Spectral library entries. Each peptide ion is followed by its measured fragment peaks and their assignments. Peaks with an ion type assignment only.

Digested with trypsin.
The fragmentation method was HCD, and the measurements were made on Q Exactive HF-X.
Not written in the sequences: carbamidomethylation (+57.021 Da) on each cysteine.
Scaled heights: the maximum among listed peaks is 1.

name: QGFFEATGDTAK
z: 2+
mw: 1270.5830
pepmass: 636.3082
mzs: [120.083,129.104,130.088,147.115,168.079,186.090,277.122,316.130,319.203,333.161,463.204,491.257,592.307,627.303,663.340,792.385,939.455,1086.527]
intensities: [1.00,0.16,0.08,0.18,0.11,0.11,0.11,0.06,0.10,0.15,0.06,0.09,0.16,0.32,0.30,0.23,0.18,0.07]
ann: ["immonium F","y1-H2O","y1-NH3","y1","b2-H2O","b2","int. FE","b3-NH3","y3","b3","b4-NH3","y5","y6","precursor-H2O++","y7","y8","y9","y10"]
Match confidence: 99%

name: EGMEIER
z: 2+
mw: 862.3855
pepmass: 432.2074
mzs: [102.057,104.055,169.063,175.122,187.074,261.094,300.106,304.166,417.252,429.150,528.285,546.296,677.338,734.361]
intensities: [0.35,0.73,0.19,0.95,0.17,0.32,0.52,0.84,1.00,0.11,0.56,0.87,0.19,0.16]
ann: ["a1","immonium M","b2-H2O","y1","b2","int. ME","b3-H2O","y2","y3","b4-H2O","y4-H2O","y4","y5","y6"]
Match confidence: 99%

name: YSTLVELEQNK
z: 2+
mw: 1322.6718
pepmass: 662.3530
mzs: [129.104,136.078,147.115,187.147,197.131,215.142,223.111,233.096,243.137,251.106,261.159,334.144,352.155,372.193,389.221,447.230,518.263,528.299,631.351,742.386,760.394,859.464,972.549,1073.600,1160.640]
intensities: [0.30,1.00,0.11,0.17,0.11,0.25,0.23,0.14,0.16,0.14,0.12,0.45,0.09,0.11,0.12,0.09,0.15,0.08,0.24,0.08,0.45,0.52,0.17,0.14,0.09]
ann: ["y1-H2O","immonium Y","y1","int. TL-CO","int. TL-H2O","int. TL","a2","b2-H2O","int. EL","b2","y2","b3-H2O","b3","y3-NH3","y3","b4-H2O","y4","y9-H2O++","y5","y6-H2O","y6","y7","y8","y9","y10"]
Match confidence: 99%

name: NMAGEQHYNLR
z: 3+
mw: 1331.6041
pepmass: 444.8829
mzs: [104.055,110.073,136.078,175.123,218.099,415.719,508.757,544.276,565.320,702.381,830.432]
intensities: [0.92,0.51,0.61,0.49,0.42,0.90,1.00,0.81,0.54,0.44,0.71]
ann: ["immonium M","immonium H","immonium Y","y1","a2","y6++","y8++","y9++","y4","y5","y6"]
Match confidence: 99%

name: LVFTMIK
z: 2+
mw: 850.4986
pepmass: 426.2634
mzs: [104.055,120.083,129.104,130.088,147.115,185.168,213.163,221.132,231.116,233.099,242.189,249.127,260.201,348.196,362.158,380.169,391.243,492.292,493.255,621.352,639.362,738.433]
intensities: [0.05,0.15,0.10,0.08,0.21,1.00,0.24,0.02,0.08,0.03,0.02,0.07,0.23,0.04,0.25,0.14,0.12,0.12,0.03,0.05,0.65,0.15]
ann: ["immonium M","immonium F","y1-H2O","y1-NH3","y1","a2","b2","int. FT-CO","int. FT-H2O","int. TM","y2-H2O","int. FT","y2","int. VFT","int. FTM-H2O","int. FTM","y3","y4","int. FTMI","y5-H2O","y5","y6"]
Match confidence: 99%